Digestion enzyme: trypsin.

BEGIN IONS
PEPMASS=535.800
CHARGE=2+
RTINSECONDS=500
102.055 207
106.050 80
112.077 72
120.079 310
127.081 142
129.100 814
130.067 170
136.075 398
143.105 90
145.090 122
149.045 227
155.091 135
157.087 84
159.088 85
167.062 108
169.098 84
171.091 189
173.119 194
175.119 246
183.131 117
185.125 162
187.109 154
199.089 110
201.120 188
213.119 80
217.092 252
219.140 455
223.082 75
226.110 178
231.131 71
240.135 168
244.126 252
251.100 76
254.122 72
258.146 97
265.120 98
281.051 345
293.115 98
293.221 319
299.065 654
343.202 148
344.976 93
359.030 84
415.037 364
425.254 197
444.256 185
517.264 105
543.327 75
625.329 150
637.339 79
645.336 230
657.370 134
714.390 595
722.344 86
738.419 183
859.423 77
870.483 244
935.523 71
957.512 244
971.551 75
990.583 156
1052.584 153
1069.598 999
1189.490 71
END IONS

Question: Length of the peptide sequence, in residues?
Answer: The peptide is 11 residues long.

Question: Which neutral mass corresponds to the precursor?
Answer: Taking the proton mass 1.00728 off the m/z and then multiplying by 2 gives 1069.585 Da.

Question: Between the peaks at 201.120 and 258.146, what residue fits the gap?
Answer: Here the gap is 57.026, a match for glycine (G) with its residue mass of 57.021.

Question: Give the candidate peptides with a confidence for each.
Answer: LSGVGNVTPAR
Conf.: firm
Next best: -

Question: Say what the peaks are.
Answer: 175.119 -> y1, 201.120 -> b2, 240.135 -> b3-18, 258.146 -> b3, 444.256 -> y4, 543.327 -> y5, 657.370 -> y6, 714.390 -> y7, 870.483 -> y9, 957.512 -> y10

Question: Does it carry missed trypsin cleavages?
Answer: It has none.

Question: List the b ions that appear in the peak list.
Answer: b2 and b3.

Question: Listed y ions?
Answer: y1, y4, y5, y6, y7, y9 and y10.

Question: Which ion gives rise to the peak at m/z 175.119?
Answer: That's y1 at m/z 175.119, in other words the last residue (R), charge 1+.